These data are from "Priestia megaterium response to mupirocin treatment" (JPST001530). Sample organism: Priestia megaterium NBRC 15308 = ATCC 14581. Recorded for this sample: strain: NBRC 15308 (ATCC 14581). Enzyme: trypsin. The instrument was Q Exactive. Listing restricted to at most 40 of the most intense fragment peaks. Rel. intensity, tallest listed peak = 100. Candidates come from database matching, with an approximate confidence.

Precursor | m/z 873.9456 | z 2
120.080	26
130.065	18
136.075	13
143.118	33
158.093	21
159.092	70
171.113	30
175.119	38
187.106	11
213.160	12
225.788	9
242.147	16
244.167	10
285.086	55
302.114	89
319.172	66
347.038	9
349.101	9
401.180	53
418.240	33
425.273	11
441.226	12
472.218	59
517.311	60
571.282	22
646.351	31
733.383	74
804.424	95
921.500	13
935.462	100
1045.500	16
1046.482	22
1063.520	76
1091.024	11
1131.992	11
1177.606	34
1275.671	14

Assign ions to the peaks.
| m/z | ion |
|---|---|
| 175.119 | y1 |
| 319.172 | y3 |
| 418.240 | y4 |
| 517.311 | y5 |
| 646.351 | y6 |
| 733.383 | y7 |
| 804.424 | y8 |
| 935.462 | y9 |
| 1063.520 | y10 |
| 1275.671 | y12 |
| 171.113 | b2 |
| 472.218 | b4 |
| 571.282 | b5 |
| 158.093 | y1-NH3 |
| 1045.500 | y10-H2O |
| 1046.482 | y10-NH3 |
| 143.118 | a2 |
| 213.160 | int. VL |
| 242.147 | int. LQ |
| 302.114 | int. WD |
| 401.180 | int. VWD |
| 159.092 | W immonium |

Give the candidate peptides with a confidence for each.
AVWDVLQMASEVVGSR
Posterior probability: 99%
Runners-up: -

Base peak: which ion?
m/z: 935.462 | Ion: y9 | Description: the last 9 residues (MASEVVGSR), charge 1+

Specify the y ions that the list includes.
y1, y3, y4, y5, y6, y7, y8, y9, y10 and y12.

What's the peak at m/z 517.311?
Ion y5 is the peak at m/z 517.311: the last 5 residues (VVGSR), charge 1+.